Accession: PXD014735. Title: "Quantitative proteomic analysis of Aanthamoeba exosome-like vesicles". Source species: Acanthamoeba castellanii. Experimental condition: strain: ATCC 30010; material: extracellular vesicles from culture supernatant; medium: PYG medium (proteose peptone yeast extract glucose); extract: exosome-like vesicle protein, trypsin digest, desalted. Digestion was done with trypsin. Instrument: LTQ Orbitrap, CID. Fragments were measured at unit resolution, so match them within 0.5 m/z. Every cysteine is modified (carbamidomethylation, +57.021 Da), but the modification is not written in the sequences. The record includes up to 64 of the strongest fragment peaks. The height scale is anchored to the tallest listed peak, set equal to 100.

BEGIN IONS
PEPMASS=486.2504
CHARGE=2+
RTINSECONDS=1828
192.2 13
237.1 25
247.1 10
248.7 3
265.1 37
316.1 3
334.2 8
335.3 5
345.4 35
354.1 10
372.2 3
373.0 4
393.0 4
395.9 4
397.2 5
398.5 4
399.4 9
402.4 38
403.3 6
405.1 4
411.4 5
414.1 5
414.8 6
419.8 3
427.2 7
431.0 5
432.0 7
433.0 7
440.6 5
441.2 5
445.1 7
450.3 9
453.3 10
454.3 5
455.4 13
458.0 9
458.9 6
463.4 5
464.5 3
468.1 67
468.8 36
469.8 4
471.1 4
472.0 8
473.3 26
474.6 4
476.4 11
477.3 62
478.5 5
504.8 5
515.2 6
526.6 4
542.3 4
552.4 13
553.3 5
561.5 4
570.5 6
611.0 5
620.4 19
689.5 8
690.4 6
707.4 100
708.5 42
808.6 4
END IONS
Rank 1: YTSFAGAVR
Match confidence: almost certain, 99%
Other contenders: n/a
Elemental formula: C44H66N12O13; Theoretical neutral mass: 970.4872 Da; Mass error: -1.0 ppm; Explained intensity: 55%; Bond coverage: 6 of 8; Protein: Uncharacterized protein (ACA1_251620, L8H9T1); Location: 114-122; Observed mass: 970.486 Da
Assigned peaks: y3 at 345.4, y4 at 402.4, y5 at 473.3, y6 at 620.4, y7 at 707.4, y8 at 808.6, b2 at 265.1, b5 at 570.5, y7-H2O at 689.5, b2-H2O at 247.1, b3-H2O at 334.2, b5-H2O at 552.4, a2 at 237.1, parent-H2O²⁺ at 477.3, y4 iso1 at 403.3, b5-H2O iso1 at 553.3, y7 iso1 at 708.5